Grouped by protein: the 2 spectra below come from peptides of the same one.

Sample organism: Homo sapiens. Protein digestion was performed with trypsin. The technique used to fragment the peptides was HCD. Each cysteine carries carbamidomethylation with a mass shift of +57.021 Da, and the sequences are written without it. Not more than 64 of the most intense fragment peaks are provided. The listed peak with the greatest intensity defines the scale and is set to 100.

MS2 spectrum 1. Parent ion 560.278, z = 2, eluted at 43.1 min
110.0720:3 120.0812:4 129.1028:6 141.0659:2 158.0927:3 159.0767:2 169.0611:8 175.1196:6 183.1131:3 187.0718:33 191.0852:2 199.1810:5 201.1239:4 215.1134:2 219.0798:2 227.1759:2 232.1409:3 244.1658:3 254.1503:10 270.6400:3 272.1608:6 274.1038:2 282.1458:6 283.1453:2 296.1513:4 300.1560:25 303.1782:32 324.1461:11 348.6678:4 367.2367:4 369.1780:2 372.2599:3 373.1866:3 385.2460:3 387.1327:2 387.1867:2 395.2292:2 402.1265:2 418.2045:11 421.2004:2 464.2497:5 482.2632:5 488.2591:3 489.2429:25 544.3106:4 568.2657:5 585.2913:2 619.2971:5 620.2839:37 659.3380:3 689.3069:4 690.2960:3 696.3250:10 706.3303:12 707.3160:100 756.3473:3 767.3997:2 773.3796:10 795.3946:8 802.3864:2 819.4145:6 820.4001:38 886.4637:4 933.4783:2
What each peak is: 175.1196 is y1 | 232.1409 is y2 | 303.1782 is y3 | 418.2045 is y4 | 489.2429 is y5 | 620.2839 is y6 | 707.3160 is y7 | 820.4001 is y8 | 933.4783 is y9 | 187.0718 is b2 | 300.1560 is b3 | 158.0927 is y1-NH3 | 215.1134 is y2-NH3 | 689.3069 is y7-H2O | 690.2960 is y7-NH3 | 802.3864 is y8-H2O | 169.0611 is b2-H2O | 282.1458 is b3-H2O | 395.2292 is b4-H2O | 482.2632 is b5-H2O | 159.0767 is a2 | 272.1608 is a3 | 183.1131 is LS-H2O internal | 191.0852 is SM-CO internal | 199.1810 is LL-CO internal | 201.1239 is LS internal | 219.0798 is SM internal | 227.1759 is LL internal
Candidate peptides: {"EGLLSMAN(+0.98)AGR": "almost certain, 99%"}

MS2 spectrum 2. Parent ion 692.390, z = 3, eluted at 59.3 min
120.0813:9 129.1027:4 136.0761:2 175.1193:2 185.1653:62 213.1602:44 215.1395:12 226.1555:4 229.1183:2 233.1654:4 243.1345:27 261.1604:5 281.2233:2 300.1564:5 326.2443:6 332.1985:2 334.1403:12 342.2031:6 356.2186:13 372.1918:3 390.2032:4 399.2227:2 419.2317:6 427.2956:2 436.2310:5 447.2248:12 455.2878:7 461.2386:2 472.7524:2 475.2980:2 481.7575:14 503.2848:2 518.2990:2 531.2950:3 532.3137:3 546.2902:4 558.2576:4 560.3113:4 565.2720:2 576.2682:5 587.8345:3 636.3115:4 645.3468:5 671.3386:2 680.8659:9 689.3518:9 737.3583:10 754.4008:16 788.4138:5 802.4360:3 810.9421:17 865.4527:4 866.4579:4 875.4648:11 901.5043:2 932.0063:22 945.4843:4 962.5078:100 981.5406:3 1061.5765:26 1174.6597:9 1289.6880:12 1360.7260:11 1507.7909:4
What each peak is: 175.1193 is y1 | 436.2310 is y3 | 565.2720 is y4 | 636.3115 is y5 | 737.3583 is y6 | 865.4527 is y7 | 962.5078 is y8 | 481.7575 is y8^2+ | 1061.5765 is y9 | 531.2950 is y9^2+ | 1174.6597 is y10 | 587.8345 is y10^2+ | 1289.6880 is y11 | 645.3468 is y11^2+ | 1360.7260 is y12 | 680.8659 is y12^2+ | 1507.7909 is y13 | 754.4008 is y13^2+ | 810.9421 is y14^2+ | 875.4648 is y15^2+ | 932.0063 is y16^2+ | 981.5406 is y17^2+ | 213.1602 is b2 | 326.2443 is b3 | 455.2878 is b4 | 901.5043 is b8 | 945.4843 is y8-NH3 | 472.7524 is y8-H2O^2+ | 802.4360 is y14-NH3^2+ | 866.4579 is y15-H2O^2+ | 185.1653 is a2 | 427.2956 is a4 | 215.1395 is LE-CO internal | 226.1555 is PK internal | 229.1183 is DI internal | 233.1654 is LF-CO internal | 243.1345 is LE internal | 261.1604 is LF internal | 300.1564 is ADI internal | 332.1985 is LFA internal | 334.1403 is FAD internal | 342.2031 is VLE internal | 356.2186 is LEL internal | 372.1918 is ELF-H2O internal | 390.2032 is ELF internal | 399.2227 is ADIV internal | 447.2248 is LFAD internal | 461.2386 is ELFA internal | 503.2848 is LELF internal | 120.0813 is imm. F
Candidate peptides: {"IVLELFADIVPKTAENFR": "almost certain, 99%"}

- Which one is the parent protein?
  Peptidyl-prolyl cis-trans isomerase D (PPID, Q08752).

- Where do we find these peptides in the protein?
  IVLELFADIVPKTAENFR (32-49), EGLLSMANAGR (115-125).

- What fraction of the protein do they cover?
  Covered: 29 of 370 residues = 8%.